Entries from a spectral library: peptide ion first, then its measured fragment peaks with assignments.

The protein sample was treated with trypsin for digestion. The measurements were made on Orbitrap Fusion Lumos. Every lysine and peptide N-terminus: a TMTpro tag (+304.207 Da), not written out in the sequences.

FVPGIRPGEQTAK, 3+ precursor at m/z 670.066
226.822 [264]
230.169 [75]
232.176 [38]
305.214 [79] "intact tag"
424.289 [45] "a1+"
451.319 [102] "y1+"
452.283 [217] "b1+"
487.810 [68] "b6++"
517.793 [53] "y7++"
522.357 [56] "y2+"
523.357 [64] "a2+"
551.350 [244] "b2+"
623.403 [41] "y3+"
629.367 [39] "b9++"
705.426 [42] "b4+"
729.422 [168] "y11++"
751.462 [32] "y4+"
778.957 [61] "y12++"
788.445 [47]
852.491 [49]
888.512 [65]
890.012 [54]
915.514 [93]
924.028 [437]
924.527 [999]
926.031 [398]
927.035 [430]
1034.569 [91]
1177.567 [31]
1178.721 [48]
1296.704 [41]
1297.708 [84]
1302.712 [32]
1396.761 [36]
1457.841 [49] "y11+"
1685.911 [156]
1687.907 [287]
1693.932 [171]
1697.950 [156]
1716.910 [55]
Confidence: confident, 99%

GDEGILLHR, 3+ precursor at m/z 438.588
110.071 [208] "imm H"
175.119 [268] "y1+"
226.811 [51]
226.827 [187]
230.170 [69]
251.150 [76] "LH internal"
252.145 [58]
269.676 [57] "y4++"
288.203 [50]
295.151 [118] "y2-NH3+"
305.214 [144] "intact tag"
312.177 [338] "y2+"
323.225 [104]
362.236 [58] "b1+"
364.234 [46] "LLH internal"
408.236 [45] "y3-NH3+"
425.261 [605] "y3+"
451.319 [113]
477.262 [499] "b2+"
485.302 [45]
519.313 [41]
521.318 [46] "y4-NH3+"
522.357 [38]
538.345 [817] "y4+"
546.320 [65]
564.332 [96]
577.901 [44]
579.405 [49]
580.908 [52]
606.304 [183] "b3+"
631.341 [72]
635.331 [58] "a4+"
651.430 [60] "y5+"
658.389 [59]
662.325 [41]
663.327 [999] "b4+"
677.414 [37]
708.450 [94] "y6+"
748.415 [148] "a5+"
776.408 [227] "b5+"
Confidence: confident, 99%

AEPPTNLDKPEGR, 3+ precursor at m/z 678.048
230.170 [154]
232.140 [91] "y2+"
305.214 [104] "intact tag"
376.251 [121] "b1+"
406.262 [133]
445.772 [257] "y5++"
451.319 [205]
458.235 [117] "y4+"
477.299 [153] "a2+"
505.294 [353] "b2+"
548.335 [99]
580.362 [156]
638.313 [89] "PPTNLD internal"
663.363 [383]
669.399 [105]
693.446 [260]
731.400 [84]
735.418 [79]
764.425 [572] "y11++"
776.446 [144]
808.472 [112]
879.510 [95]
890.537 [126] "y5+"
905.488 [184]
936.003 [172]
936.999 [337]
939.008 [279]
950.547 [145]
1051.594 [102]
1126.637 [118]
1142.599 [109] "b8+"
1194.670 [315]
1196.664 [334]
1198.676 [461]
1200.681 [999]
1368.706 [82]
1430.789 [76] "y10+"
1527.842 [142] "y11+"
1713.858 [113]
1721.891 [100]
Confidence: confident, 99%